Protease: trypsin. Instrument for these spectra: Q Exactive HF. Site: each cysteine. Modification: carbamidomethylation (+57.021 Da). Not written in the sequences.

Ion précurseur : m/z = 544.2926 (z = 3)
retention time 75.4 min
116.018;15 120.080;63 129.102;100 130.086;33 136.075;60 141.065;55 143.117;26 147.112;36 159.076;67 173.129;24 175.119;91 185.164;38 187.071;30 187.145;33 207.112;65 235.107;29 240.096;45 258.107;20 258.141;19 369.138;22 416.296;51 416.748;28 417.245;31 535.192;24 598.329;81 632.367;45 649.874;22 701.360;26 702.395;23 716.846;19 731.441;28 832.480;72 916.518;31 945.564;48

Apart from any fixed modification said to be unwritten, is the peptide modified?
No, none to report.

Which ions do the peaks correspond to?
147.112 (y1 +K) | 416.296 (y3 +LR) | 632.367 (y5 +TD) | 731.441 (y6 +V) | 832.480 (y7 +T) | 416.748 (y7++) | 945.564 (y8 +I) | 187.071 (b2 +GE) | 129.102 (y1-H2O) | 130.086 (y1-NH3) | 649.874 (y11-NH3++) | 159.076 (a2)

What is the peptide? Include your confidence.
GEEQEIITVTDLRK
How sure: 0.99

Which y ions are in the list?
y1, y3, y5, y6, y7 and y8.

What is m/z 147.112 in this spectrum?
m/z 147.112 is labelled y1, which refers to the last residue (K), charge 1+.